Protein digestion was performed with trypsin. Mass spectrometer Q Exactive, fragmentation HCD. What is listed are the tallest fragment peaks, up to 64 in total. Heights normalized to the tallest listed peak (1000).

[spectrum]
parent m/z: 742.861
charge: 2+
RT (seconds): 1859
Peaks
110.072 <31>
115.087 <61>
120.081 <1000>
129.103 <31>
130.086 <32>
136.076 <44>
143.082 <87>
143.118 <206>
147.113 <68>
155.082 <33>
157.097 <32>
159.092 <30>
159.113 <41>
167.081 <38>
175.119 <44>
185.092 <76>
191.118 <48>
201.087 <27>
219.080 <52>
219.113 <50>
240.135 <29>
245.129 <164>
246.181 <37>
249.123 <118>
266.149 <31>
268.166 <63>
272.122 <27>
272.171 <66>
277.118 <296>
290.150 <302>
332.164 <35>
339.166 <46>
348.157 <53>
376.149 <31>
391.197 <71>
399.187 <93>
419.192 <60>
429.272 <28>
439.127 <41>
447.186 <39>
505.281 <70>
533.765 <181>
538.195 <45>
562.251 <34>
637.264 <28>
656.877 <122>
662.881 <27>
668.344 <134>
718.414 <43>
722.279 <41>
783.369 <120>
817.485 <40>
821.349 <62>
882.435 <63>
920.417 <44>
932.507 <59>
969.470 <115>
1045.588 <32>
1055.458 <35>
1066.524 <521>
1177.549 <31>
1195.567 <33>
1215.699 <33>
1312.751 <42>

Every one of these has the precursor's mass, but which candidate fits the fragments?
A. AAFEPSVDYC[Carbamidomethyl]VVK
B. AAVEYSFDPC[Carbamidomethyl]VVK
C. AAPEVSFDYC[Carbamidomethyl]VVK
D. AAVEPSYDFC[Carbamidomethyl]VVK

A (AAFEPSVDYC[Carbamidomethyl]VVK). Matched b and y ion counts: 13 for A, 4 for B, 7 for C and 4 for D.

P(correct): 99%
Assignments: imm. F at 120.081, y9 at 1066.524, b3 at 290.150, int FE at 277.118, y9++ at 533.765, y5 at 668.344, y6 at 783.369, int FE-CO at 249.123, y8 at 969.470, int PSVD at 399.187, b2 at 143.082, int PS at 185.092, a4 at 391.197, y4 at 505.281, y1 at 147.113, y7 at 882.435, a2 at 115.087, b4 at 419.192, int AFE at 348.157, int AF at 219.113, int AF-CO at 191.118, int VDYC[Carbamidomethyl] at 538.195, imm. Y at 136.076, int PSVDYC[Carbamidomethyl] at 722.279, int DYC[Carbamidomethyl] at 439.127, int PS-H2O at 167.081, y2 at 246.181, int PSVDY at 562.251, y10 at 1195.567, y1-NH3 at 130.086, int PS-CO at 157.097, y1-H2O at 129.103, y10-H2O at 1177.549